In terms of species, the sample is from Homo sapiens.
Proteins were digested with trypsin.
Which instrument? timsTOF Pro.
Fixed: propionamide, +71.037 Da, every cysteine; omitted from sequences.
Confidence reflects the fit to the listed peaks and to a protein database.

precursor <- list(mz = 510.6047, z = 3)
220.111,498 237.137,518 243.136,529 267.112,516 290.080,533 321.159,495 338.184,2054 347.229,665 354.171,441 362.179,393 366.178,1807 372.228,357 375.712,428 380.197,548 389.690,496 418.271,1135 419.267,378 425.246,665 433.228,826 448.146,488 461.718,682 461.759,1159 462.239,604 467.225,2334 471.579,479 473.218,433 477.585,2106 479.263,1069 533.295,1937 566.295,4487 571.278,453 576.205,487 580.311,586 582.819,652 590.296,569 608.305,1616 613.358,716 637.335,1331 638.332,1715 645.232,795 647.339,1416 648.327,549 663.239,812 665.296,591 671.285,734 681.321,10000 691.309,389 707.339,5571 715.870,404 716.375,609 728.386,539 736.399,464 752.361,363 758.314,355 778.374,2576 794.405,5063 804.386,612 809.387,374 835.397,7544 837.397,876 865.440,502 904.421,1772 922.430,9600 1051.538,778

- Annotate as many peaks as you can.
  237.137 is b2, 243.136 is int(EL), 321.159 is y2-NH3, 338.184 is y2, 366.178 is b3, 380.197 is int(HEL), 425.246 is b7 2+, 461.759 is y7 2+, 467.225 is y3, 477.585 is y11 3+, 479.263 is b4, 566.295 is y4, 580.311 is a5, 582.819 is y9 2+, 590.296 is b5-H2O, 608.305 is b5, 638.332 is y10-H2O 2+, 647.339 is y10 2+, 681.321 is y5, 715.870 is y11 2+, 716.375 is y11 2+ 13C, 736.399 is b6, 794.405 is y6, 1051.538 is y8

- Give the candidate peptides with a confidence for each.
  VHELEKLDVEYR (almost certain)